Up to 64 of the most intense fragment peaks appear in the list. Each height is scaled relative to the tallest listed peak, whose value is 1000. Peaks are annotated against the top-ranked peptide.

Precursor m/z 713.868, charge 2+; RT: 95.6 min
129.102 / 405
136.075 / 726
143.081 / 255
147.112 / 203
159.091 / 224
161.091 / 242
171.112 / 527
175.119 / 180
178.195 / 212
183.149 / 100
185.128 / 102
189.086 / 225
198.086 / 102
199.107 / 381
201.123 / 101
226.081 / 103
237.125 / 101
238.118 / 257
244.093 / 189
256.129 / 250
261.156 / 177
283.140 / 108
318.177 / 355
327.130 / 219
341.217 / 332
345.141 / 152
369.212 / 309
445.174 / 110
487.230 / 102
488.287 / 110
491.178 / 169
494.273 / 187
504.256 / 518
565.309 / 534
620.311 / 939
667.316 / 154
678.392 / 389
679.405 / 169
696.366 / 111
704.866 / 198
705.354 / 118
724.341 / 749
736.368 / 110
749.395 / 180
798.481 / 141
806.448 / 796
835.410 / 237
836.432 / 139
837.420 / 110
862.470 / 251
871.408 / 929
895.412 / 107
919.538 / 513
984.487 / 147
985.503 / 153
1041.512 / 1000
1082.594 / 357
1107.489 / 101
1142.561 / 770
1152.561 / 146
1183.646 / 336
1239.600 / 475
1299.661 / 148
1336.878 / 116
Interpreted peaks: 136.075 immonium Y; 175.119 y1; 226.081 b2-H2O; 244.093 b2; 327.130 b3-H2O; 345.141 b3; 491.178 b4-NH3; 494.273 y4; 565.309 y5; 678.392 y6; 704.866 precursor-H2O(2+); 705.354 precursor-NH3(2+); 806.448 y7; 919.538 y8; 1082.594 y9; 1183.646 y10
Likeliest peptide: QDTYLQIAAFTR
Reliability: very strong
Mods: none; Formula: C64H99N17O20; Explained intensity: 28%; Cleavages seen: 8 of 11; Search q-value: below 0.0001; From protein: Apolipoprotein A-V (APOA5, Q6Q788); Protein's organism: Homo sapiens
Further peaks fit a co-eluting peptide: STPTGLFGYWGNK, 2+, precursor 714.35. Ions: 147.112 y1; 189.086 b2; 261.156 y2; 318.177 y3; 504.256 y4; 667.316 y5; 724.341 y6; 871.408 y7; 984.487 y8; 1041.512 y9; 1142.561 y10

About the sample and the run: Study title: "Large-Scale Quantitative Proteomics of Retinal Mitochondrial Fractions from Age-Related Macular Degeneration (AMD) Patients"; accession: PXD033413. Sample source (organism): Homo sapiens. The sample was digested using trypsin. Run on Orbitrap Fusion Lumos.